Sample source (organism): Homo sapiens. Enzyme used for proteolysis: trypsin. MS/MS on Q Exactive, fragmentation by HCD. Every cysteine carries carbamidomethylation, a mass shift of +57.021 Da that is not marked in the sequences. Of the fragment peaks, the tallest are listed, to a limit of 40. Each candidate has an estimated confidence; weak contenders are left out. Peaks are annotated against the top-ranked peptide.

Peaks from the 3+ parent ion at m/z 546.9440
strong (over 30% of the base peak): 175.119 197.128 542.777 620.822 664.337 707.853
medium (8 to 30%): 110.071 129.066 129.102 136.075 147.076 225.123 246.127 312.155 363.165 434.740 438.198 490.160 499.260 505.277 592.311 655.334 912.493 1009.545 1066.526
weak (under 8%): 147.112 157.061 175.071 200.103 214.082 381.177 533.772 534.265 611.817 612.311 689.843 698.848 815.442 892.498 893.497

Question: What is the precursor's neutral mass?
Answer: 1637.810 Da; that is (m/z − 1.00728) times 3.

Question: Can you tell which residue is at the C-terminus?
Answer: That is arginine (R).

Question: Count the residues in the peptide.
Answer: 15 residues.

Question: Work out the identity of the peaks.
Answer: 620.82 [y11 2+], 542.78 [y9 2+], 664.34 [y12 2+], 707.85 [y13 2+], 175.12 [y1], 197.13 [a2], 592.31 [y10 2+], 434.74 [y7 2+], 312.16 [b3], 438.20 [b5-H2O], 110.07 [immonium H], 147.08 [int(SS-CO)], 225.12 [b2], 655.33 [y12-H2O 2+], 499.26 [y8 2+], 534.27 [y9-NH3 2+], 612.31 [y11-NH3 2+], 381.18 [b4-H2O], 698.85 [y13-H2O 2+], 611.82 [y11-H2O 2+], 157.06 [int(SS-H2O)], 533.77 [y9-H2O 2+], 175.07 [int(SS)]

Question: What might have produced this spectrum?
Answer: (pyro)-QLSSGVSEIRHTADR - 99%

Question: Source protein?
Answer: Heat shock protein beta-1 (HSPB1, P04792), residues 80 to 94.

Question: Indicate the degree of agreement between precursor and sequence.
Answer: With a calculated m/z of 546.9447, the error comes to -1.2 ppm.